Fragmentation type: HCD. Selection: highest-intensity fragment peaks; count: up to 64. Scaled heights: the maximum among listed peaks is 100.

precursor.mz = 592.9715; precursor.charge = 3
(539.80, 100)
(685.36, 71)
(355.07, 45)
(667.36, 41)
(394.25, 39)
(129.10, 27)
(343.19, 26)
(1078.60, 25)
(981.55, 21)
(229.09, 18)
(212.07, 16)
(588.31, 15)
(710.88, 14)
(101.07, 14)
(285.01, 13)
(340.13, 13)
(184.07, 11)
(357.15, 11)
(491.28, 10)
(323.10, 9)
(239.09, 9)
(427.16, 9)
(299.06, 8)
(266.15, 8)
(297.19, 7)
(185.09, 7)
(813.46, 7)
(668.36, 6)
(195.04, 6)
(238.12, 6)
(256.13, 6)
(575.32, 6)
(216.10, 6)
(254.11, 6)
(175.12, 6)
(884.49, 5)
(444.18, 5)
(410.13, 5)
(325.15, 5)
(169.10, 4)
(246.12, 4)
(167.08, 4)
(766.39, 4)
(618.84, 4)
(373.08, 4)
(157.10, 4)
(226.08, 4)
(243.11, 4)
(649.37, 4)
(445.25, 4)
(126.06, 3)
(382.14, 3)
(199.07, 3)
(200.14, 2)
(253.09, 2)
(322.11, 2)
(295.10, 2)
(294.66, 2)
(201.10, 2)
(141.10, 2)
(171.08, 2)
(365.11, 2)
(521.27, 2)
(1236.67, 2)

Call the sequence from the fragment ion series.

The precursor appears at m/z 592.9715 with charge 3+; its neutral mass is 1775.893 Da.

The y-ion series, read from the C-terminus, with a start of 19.018 (water plus a proton):
y1 175.12: +156.10 = R
y? 588.31: +413.19 = an open gap
y? 685.36: +97.05 = P
y? 813.46: +128.10 = K
y? 884.49: +71.03 = A
y? 981.55: +97.06 = P
y? 1078.60: +97.05 = P
y? 1236.67: +158.07 = a gap, perhaps A + S, or G + T
Last y -> MH+ (whole peptide): 540.23 = an open gap

Reading the b ions from the N-terminus, with a proton (1.007) as the start:
b2 229.09: +228.08 = a gap, perhaps M + P, or N + N
b3 357.15: +128.06 = Q
b4 444.18: +87.03 = S

Between the cleavages of b 444.18 and y 1236.67, by the precursor mass: 97.06 = P

Reading, N- to C-terminus: <gap 228.08>QSP<gap 158.07>PPAKP<gap 413.19>R (unresolved stretches are given as masses).

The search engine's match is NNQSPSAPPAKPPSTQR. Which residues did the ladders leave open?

228.08 = NN (calculated 228.086)
158.07 = SA (calculated 158.069)
413.19 = PSTQ (calculated 413.191)
The whole peptide comes to 1775.891 Da, against 1775.893 measured.

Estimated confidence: very strong
Matched peaks: 539.80 is y_10 2+, 685.36 is y_6, 667.36 is y_13 2+, 394.25 is PPAK internal, 343.19 is y_6 2+, 1078.60 is y_10, 981.55 is y_9, 229.09 is b_2, 212.07 is b_2-NH3, 588.31 is y_5, 710.88 is y_14 2+, 101.07 is imm Q, 340.13 is b_3-NH3, 357.15 is b_3, 491.28 is y_9 2+, 427.16 is b_4-NH3, 266.15 is APP internal, 297.19 is PAK internal, 185.09 is SP internal, 813.46 is y_7, 238.12 is PSA-H2O internal, 256.13 is PSA internal, 575.32 is y_11 2+, 216.10 is QS internal, 175.12 is y_1, 884.49 is y_8, 444.18 is b_4, 169.10 is AP internal, 167.08 is SP-H2O internal, 766.39 is y_15-NH3 2+, 618.84 is y_12 2+, 157.10 is SP-CO internal, 243.11 is NQ internal, 200.14 is AK internal, 294.66 is y_5 2+, 201.10 is a_2, 141.10 is AP-CO internal, 521.27 is PSAPPA internal, 1236.67 is y_12